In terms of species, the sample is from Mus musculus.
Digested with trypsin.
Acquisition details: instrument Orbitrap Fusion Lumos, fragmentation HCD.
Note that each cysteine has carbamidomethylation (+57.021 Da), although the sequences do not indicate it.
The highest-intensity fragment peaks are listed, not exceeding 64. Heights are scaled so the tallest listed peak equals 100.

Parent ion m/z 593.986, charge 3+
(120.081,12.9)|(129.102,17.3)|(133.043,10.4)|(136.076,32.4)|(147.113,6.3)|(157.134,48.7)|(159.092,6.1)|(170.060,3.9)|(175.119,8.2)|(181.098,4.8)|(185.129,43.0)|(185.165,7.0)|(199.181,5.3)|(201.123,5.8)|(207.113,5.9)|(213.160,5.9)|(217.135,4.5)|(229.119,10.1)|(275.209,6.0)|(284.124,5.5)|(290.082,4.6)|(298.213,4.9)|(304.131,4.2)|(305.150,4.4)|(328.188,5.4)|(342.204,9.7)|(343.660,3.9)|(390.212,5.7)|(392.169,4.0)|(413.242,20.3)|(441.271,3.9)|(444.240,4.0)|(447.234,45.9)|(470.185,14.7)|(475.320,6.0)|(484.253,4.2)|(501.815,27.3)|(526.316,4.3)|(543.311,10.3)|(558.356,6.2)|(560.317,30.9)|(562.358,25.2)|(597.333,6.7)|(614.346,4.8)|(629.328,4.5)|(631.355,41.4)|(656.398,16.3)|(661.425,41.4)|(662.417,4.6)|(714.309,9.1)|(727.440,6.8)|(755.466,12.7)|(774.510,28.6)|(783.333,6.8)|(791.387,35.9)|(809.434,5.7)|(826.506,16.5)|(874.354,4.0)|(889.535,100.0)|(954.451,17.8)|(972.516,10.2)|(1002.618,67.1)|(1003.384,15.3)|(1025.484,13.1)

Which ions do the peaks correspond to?
ion	m/z
y_1 +R	175.119
y_3 +SQ	390.212
y_4 +G	447.234
y_5 +L	560.317
y_6 +A	631.355
y_7 +C	791.387
y_8 +Y	954.451
y_9 +A	1025.484
b_4	444.240
b_5 +V	543.311
b_6 +L	656.398
b_7 +V	755.466
b_8 +A	826.506
DIV internal	328.188
DIVL internal	441.271
imm. C(cam)	133.043
imm. Y	136.076

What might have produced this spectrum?
SKDIVLVAYCALGSQR, 99%

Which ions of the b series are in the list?
b4, b5, b6, b7 and b8.

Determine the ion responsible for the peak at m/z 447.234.
m/z 447.234 is y_4: the last 4 residues (GSQR), charge 1+.

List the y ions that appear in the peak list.
y1, y3, y4, y5, y6, y7, y8 and y9.

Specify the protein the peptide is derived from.
Aldo-keto reductase family 1, member C19 (Akr1c19, G3X9Y6), residues 208 to 223.